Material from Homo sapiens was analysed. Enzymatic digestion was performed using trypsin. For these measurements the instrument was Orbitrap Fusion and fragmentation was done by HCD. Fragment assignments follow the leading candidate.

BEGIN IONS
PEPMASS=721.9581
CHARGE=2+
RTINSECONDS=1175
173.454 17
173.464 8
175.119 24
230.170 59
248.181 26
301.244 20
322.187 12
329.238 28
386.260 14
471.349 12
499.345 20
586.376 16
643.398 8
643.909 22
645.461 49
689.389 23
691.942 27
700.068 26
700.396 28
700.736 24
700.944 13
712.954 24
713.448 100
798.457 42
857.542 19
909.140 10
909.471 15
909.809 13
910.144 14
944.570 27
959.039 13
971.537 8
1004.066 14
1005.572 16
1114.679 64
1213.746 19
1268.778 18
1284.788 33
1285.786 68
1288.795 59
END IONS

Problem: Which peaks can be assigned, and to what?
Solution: 175.119 [y1 +R], 645.461 [y3 +K[TMT6plex]L], 857.542 [y5 +PD], 944.570 [y6 +S], 1114.679 [y8 +GI], 329.238 [b1 +[TMT6plex]-V], 386.260 [b2 +G], 499.345 [b3 +I], 586.376 [b4 +S], 798.457 [b6 +PD], 301.244 [a1], 471.349 [a3], 712.954 [p-H2O²⁺], 713.448 [p-NH3²⁺], 230.170 [tag ion]

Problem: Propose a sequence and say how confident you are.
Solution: [TMT6plex]-VGISPDK[TMT6plex]LR
How sure: confident
Competing matches: none

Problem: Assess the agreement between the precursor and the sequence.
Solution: Error -0.4 ppm vs. calculated m/z 721.9584.